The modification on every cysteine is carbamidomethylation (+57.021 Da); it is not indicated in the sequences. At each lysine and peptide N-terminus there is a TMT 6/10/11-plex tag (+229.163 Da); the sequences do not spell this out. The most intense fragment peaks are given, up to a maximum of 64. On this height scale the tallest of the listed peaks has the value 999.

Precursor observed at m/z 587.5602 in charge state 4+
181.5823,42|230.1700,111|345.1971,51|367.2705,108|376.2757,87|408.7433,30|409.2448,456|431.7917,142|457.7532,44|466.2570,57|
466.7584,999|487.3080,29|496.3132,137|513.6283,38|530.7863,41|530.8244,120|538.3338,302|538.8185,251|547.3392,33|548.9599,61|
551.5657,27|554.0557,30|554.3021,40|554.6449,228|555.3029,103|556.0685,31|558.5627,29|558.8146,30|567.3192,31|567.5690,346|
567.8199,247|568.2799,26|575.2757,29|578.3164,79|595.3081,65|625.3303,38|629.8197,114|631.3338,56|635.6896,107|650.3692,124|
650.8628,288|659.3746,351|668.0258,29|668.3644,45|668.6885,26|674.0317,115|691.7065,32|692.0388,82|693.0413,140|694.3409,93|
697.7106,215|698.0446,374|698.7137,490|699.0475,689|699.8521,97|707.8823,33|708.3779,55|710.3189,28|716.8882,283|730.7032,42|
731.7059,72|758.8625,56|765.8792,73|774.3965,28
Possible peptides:
- DKDDQES(ph)EEKK, probability 99%
Elemental formula: C85[13C]16H168N19[15N]4O37P; Error: -0.4 ppm; Cleavages seen: 9 of 10; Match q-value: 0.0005; Taxon: Plasmodium falciparum; Precursor neutral mass: 2346.212 Da
Fragment ions:
  230.1700 intact tag
  345.1971 b1
  367.2705 y2 2+
  376.2757 y1
  409.2448 b3 2+
  431.7917 y3 2+
  457.7532 b4-H2O 2+
  466.7584 b4 2+
  487.3080 y4-H2O 2+
  496.3132 y4 2+
  530.7863 b5 2+
  530.8244 y5-H3PO4 2+
  595.3081 b6 2+
  629.8197 b7-H3PO4 2+
  659.3746 y7-H3PO4 2+
  694.3409 b8-H3PO4 2+
  699.8521 y7-NH3 2+
  716.8882 y8-H3PO4 2+
  758.8625 b9-H3PO4 2+
  765.8792 y8 2+
  774.3965 y9-H3PO4 2+

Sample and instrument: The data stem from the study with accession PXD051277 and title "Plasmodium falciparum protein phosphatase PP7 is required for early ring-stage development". Sample species: Plasmodium falciparum 3D7. Conditions of this sample: strain: 3D7 DiCre PP7-HA:loxP; material: schizonts (saponin-lysed parasite pellet); medium: RPMI 1640 with Albumax II in human erythrocytes; extract: SMOAC phosphopeptide enrichment, basic reversed-phase fractionation; tmt channels: vehicle (DMSO) vs rapamycin-induced PP7 disruption, 5 each; fraction: fraction 4. Digestion was done with trypsin. For these measurements the instrument was Orbitrap Eclipse and fragmentation was done by CID.